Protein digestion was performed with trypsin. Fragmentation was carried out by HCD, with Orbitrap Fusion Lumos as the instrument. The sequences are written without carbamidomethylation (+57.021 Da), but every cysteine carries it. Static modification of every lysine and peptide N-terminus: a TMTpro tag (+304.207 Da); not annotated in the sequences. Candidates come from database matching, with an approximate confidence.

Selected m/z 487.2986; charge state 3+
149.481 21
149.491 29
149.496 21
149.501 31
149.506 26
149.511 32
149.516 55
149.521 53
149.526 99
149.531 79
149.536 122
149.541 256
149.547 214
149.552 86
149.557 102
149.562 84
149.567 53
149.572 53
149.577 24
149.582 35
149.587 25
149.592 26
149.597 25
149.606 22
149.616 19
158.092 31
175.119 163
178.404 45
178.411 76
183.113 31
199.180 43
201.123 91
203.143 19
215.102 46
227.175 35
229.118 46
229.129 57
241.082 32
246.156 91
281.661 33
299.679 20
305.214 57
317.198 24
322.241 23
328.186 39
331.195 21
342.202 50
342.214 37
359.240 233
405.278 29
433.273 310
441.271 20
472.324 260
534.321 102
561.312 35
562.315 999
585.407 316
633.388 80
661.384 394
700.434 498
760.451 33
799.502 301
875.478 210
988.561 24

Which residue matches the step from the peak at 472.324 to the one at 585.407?
Observed difference: 113.083. Matching residue: leucine or isoleucine (L/I). Residue mass: 113.084.

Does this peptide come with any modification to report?
Modifications to report: none.

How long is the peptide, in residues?
It contains 10 residues.

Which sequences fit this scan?
QEVVDLLLAR (prob. 99%)

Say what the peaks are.
175.119 = y1 +R, 246.156 = y2 +A, 359.240 = y3 +L, 472.324 = y4 +L, 585.407 = y5 +L, 700.434 = y6 +D, 799.502 = y7 +V, 433.273 = b1 +Q, 562.315 = b2 +E, 661.384 = b3 +V, 760.451 = b4 +V, 875.478 = b5 +D, 988.561 = b6 +L, 158.092 = y1-NH3, 229.129 = y2-NH3, 342.214 = y3-NH3, 405.278 = a1, 534.321 = a2, 633.388 = a3, 199.180 = LL-CO internal, 201.123 = EV-CO internal, 215.102 = VD internal, 227.175 = LL internal, 229.118 = EV internal, 328.186 = EVV internal, 342.202 = DLL internal, 441.271 = VDLL internal, 305.214 = cleaved tag